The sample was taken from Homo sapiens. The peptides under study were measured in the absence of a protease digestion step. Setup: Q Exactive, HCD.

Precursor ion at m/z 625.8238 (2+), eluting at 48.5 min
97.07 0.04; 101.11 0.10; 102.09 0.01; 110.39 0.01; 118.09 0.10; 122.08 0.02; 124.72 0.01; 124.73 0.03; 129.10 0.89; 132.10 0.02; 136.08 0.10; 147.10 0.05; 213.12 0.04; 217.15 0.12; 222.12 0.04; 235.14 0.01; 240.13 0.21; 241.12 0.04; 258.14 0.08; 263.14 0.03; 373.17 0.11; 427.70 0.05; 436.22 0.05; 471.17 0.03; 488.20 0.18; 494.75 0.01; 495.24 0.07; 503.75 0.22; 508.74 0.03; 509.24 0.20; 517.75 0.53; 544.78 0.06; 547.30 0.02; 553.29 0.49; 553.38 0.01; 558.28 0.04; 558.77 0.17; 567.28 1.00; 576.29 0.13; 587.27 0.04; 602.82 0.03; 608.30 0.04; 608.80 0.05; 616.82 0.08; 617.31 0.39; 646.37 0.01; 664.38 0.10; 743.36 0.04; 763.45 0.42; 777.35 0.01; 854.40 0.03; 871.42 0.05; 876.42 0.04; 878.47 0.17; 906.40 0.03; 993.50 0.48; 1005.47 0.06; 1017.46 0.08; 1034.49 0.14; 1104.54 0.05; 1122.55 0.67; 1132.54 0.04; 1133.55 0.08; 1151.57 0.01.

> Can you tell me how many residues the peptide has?
Residue count: 10.

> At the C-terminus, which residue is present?
The residue is valine (V).

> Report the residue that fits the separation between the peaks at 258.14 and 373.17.
The gap comes to 115.03. The residue that fits is aspartate (D), residue mass 115.03.

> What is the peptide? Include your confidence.
KEDDVRQYVV 99%

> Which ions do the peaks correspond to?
{"118.09": "y1 +V", "217.15": "y2 +V", "664.38": "y5 +RQY", "763.45": "y6 +V", "878.47": "y7 +D", "993.50": "y8 +D", "1122.55": "y9 +E", "258.14": "b2 +KE", "373.17": "b3 +D", "488.20": "b4 +D", "587.27": "b5 +V", "743.36": "b6 +R", "871.42": "b7 +Q", "436.22": "b7^2", "1034.49": "b8 +Y", "517.75": "b8^2", "1133.55": "b9 +V", "567.28": "b9^2", "1104.54": "y9-18", "240.13": "b2-18", "241.12": "b2-17", "471.17": "b4-17", "854.40": "b7-17", "427.70": "b7-17^2", "1017.46": "b8-17", "508.74": "b8-18^2", "509.24": "b8-17^2", "558.28": "b9-18^2", "558.77": "b9-17^2", "101.11": "a1", "616.82": "prec-18^2", "617.31": "prec-17^2", "235.14": "internal YV-28", "263.14": "internal YV", "547.30": "internal VRQY", "136.08": "immonium Y"}